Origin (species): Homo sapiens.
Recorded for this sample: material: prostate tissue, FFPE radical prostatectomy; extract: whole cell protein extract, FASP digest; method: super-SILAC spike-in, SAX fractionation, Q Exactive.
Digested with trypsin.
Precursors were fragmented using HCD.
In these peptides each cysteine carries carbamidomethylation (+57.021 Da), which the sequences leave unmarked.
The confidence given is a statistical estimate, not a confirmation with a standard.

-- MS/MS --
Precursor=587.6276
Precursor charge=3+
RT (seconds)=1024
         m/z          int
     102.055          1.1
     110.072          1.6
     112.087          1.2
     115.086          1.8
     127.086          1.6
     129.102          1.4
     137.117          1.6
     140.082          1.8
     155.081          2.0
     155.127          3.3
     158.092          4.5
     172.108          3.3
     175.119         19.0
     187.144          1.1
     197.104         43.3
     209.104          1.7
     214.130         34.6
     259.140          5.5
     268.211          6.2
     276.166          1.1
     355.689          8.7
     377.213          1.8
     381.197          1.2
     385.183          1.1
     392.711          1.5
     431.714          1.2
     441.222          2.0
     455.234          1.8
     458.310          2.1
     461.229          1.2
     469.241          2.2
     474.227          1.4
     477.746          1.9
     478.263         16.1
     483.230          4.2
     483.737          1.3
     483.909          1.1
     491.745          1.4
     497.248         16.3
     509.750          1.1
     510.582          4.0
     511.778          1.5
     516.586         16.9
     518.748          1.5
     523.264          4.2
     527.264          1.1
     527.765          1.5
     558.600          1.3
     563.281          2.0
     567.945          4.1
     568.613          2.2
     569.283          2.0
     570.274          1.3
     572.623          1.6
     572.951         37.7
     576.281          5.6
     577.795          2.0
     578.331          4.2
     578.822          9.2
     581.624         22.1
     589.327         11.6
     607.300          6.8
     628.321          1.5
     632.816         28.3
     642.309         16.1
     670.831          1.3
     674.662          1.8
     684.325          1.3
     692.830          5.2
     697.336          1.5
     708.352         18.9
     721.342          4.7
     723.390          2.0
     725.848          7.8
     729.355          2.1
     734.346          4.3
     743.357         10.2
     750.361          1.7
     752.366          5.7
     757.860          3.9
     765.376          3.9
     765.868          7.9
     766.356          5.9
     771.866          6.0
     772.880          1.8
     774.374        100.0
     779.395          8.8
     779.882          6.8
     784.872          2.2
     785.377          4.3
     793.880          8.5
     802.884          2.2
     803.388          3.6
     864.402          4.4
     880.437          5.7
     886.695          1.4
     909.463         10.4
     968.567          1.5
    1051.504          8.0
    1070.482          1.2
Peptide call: GRPGEGRGNTATETTTR [secure]
PTMs: none; Molecular formula: C68H117N27O28; Theoretical neutral mass: 1759.8561 Da; Matched intensity: 69%; Order not shown by the fragments: G1-R2, G6-R7, G8-N9
Ions assigned: y15^2 774.374, b2-NH3 197.104, b2 214.130, y12^2 632.816, precursor-H2O^3 581.624, y1 175.119, y6 708.352, y15^3 516.586, b5 497.248, y4 478.263, b13^2 642.309, b15^2 743.357, y7 779.395, b7^2 355.689, b16^2 793.880, y10 1051.504, y15-NH3^2 765.868, y14^2 725.848, y5 607.300, y8 880.437, y2-NH3 259.140, b14^2 692.830, y1-NH3 158.092, b9-NH3 864.402, b15-H2O^2 734.346, b10-NH3^2 483.230, y15-H2O^2 765.376, b16-H2O^2 784.872, b9^2 441.222, int PG 155.081, y3 377.213, b8-NH3 750.361, int PG-CO 127.086, b11-NH3^2 518.748, b11^2 iso1 527.765, y13^2 697.336, b10^2 491.745, b14-NH3^2 684.325, y7-H2O^2 381.197, immonium R-NH3 112.087, y8-H2O^2 431.714, b11^2 527.264, y2 276.166, immonium E 102.055